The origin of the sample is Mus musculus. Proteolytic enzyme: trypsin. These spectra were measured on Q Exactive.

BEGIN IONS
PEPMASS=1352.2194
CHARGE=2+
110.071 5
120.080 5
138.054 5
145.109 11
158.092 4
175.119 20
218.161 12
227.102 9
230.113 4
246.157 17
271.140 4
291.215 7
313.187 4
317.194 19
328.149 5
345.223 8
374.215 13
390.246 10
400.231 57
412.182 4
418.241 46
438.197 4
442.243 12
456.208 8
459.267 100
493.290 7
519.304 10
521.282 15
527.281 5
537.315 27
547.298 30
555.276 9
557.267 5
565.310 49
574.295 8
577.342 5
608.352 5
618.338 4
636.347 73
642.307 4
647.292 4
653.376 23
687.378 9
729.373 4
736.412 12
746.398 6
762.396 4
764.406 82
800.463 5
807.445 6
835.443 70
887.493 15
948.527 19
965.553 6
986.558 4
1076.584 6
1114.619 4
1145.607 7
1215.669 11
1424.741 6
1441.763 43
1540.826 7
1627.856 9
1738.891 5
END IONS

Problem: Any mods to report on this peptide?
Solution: Yes, as follows: an iTRAQ 4-plex tag on the N-terminus.

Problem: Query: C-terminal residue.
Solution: The residue is arginine (R).

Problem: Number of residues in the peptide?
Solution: 24 residues in total.

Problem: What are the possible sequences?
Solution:
* (itraq4)-TATFAQALQSVPETQVSILDNGLR: 99%

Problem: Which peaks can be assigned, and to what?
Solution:
175.12 → y1
345.22 → y3
459.27 → y4
574.30 → y5
687.38 → y6
800.46 → y7
887.49 → y8
986.56 → y9
1114.62 → y10
1215.67 → y11
1441.76 → y13
1540.83 → y14
1627.86 → y15
246.16 → b1
317.19 → b2
418.24 → b3
565.31 → b4
636.35 → b5
764.41 → b6
835.44 → b7
948.53 → b8
1076.58 → b9
158.09 → y1-17
442.24 → y4-17
557.27 → y5-17
1424.74 → y13-17
1738.89 → y16-17
400.23 → b3-18
547.30 → b4-18
618.34 → b5-18
746.40 → b6-18
1145.61 → b10-18
218.16 → a1
390.25 → a3
537.32 → a4
608.35 → a5
736.41 → a6
807.45 → a7
227.10 → internal-PE
230.11 → internal-TQ
271.14 → internal-AQA
313.19 → internal-QAL
328.15 → internal-PET
456.21 → internal-PETQ
555.28 → internal-PETQV
642.31 → internal-PETQVS
120.08 → imm F
145.11 → whole tag

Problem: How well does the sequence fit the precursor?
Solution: The computed m/z is 1352.2253; the error is therefore -4.4 ppm.